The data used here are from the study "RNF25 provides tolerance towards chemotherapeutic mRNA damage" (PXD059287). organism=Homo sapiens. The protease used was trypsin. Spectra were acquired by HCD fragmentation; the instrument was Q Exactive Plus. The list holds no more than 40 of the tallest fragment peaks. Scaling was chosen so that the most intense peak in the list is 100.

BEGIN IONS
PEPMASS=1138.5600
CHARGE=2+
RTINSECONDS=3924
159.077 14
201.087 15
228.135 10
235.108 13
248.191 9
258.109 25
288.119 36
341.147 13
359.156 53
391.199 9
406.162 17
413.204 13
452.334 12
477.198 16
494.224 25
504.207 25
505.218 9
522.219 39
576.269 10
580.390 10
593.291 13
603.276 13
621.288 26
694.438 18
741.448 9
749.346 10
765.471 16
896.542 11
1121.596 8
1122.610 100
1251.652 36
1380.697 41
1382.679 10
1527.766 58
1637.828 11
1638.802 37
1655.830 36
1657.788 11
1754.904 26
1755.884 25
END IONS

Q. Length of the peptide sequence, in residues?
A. Residue count: 20.

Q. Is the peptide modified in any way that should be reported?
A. Yes, namely a heavy SILAC label on K20.

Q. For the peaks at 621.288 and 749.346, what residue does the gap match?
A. The gap equals 128.058 and corresponds to glutamine (Q), which has a residue mass of 128.059.

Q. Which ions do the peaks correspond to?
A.
452.334: y4
580.390: y5
694.438: y6
765.471: y7
1122.610: y10
1251.652: y11
1380.697: y12
1527.766: y13
1655.830: y14
1754.904: y15
159.077: b2
288.119: b3
359.156: b4
522.219: b5
621.288: b6
749.346: b7
1637.828: y14-H2O
1638.802: y14-NH3
341.147: b4-H2O
504.207: b5-H2O
603.276: b6-H2O
494.224: a5
593.291: a6
201.087: int(EA)
228.135: int(VQ)
235.108: int(AY)
258.109: int(GEA)
391.199: int(YVQ)
406.162: int(FEE)

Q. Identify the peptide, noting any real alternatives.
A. TGEAYVQFEEPEMANQALLK[Label:13C(6)15N(2)], near certain